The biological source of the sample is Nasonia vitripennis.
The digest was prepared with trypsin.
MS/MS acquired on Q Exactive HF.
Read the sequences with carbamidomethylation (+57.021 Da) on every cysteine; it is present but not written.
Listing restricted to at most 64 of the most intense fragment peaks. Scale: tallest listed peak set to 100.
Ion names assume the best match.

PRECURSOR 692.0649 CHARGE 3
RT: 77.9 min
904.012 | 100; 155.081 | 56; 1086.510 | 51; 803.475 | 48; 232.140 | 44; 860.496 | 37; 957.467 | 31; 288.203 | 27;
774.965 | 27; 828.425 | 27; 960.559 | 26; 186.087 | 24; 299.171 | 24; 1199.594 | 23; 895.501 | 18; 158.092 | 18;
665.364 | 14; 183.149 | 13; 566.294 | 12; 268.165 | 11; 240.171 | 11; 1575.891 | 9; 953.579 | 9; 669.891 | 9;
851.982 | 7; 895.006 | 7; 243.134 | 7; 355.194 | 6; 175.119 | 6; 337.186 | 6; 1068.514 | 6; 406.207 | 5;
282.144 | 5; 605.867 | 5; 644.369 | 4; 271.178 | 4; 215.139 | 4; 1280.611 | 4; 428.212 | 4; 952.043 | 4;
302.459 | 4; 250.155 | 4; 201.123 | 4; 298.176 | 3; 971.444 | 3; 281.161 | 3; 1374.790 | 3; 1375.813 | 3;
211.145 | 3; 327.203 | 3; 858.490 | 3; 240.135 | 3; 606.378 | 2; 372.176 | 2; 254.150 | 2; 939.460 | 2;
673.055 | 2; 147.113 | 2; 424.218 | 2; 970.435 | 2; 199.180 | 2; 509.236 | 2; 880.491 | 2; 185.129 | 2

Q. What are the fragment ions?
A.
| m/z | ion |
|---|---|
| 175.12 | y1 |
| 232.14 | y2 |
| 644.37 | y6 |
| 953.58 | y9 |
| 605.87 | y11++ |
| 669.89 | y12++ |
| 774.97 | y14++ |
| 803.48 | y15++ |
| 860.50 | y16++ |
| 904.01 | y17++ |
| 960.56 | y18++ |
| 673.06 | y19+++ |
| 155.08 | b2 |
| 268.17 | b3 |
| 355.19 | b4 |
| 158.09 | y1-NH3 |
| 851.98 | y16-NH3++ |
| 895.01 | y17-H2O++ |
| 895.50 | y17-NH3++ |
| 952.04 | y18-NH3++ |
| 250.16 | b3-H2O |
| 337.19 | b4-H2O |
| 509.24 | b6-NH3 |
| 240.17 | a3 |
| 327.20 | a4 |
| 183.15 | int(PI-CO) |
| 185.13 | int(AL) |
| 201.12 | int(IS) |
| 211.15 | int(PI) |
| 298.18 | int(PIS) |

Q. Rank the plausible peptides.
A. {"GPISNGPIQTRPLVALLDGR": 0.99}
Apparently also in the isolation window: NALEEYVYDLR, 2+, precursor 692.84. Ions: b2 186.09, y2 288.20, b3 299.17, b4 428.21, y4 566.29, y5 665.36, y6 828.43, y7 957.47, y8 1086.51, y9 1199.59